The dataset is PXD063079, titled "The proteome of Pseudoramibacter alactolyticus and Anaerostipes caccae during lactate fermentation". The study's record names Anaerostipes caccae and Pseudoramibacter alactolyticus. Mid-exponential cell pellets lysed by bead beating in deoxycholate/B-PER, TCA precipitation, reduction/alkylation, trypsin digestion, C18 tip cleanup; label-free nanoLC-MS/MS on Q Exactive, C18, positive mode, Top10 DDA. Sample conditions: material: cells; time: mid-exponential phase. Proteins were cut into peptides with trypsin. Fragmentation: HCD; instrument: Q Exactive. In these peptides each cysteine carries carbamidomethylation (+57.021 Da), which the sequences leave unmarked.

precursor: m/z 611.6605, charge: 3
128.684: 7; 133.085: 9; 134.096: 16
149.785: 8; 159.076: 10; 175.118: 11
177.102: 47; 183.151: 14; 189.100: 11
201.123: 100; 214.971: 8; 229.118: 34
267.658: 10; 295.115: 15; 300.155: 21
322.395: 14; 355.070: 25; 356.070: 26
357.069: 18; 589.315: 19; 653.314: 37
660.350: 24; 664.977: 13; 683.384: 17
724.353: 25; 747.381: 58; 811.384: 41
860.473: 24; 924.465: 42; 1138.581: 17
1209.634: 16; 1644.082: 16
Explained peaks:
175.12 y_1
653.31 y_5
724.35 y_6
811.38 y_7
924.47 y_8
1138.58 y_10
1209.63 y_11
229.12 b_2
300.16 b_3
589.32 y_5-CH4SO
660.35 y_6-CH4SO
747.38 y_7-CH4SO
201.12 a_2
159.08 SA internal
Possible sequences:
  DIANPIATILSAAM(+15.99)M(+15.99)LR	99%
Elemental formula: C78H137N21O25S2; Theoretical neutral mass: 1831.9536 Da; Mass error: +3.3 ppm; Share of listed intensity explained: 61%; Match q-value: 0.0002; Organism: Anaerostipes caccae; Order taken from the database: D1-I2, N4-I6, T8-I9, A13-L16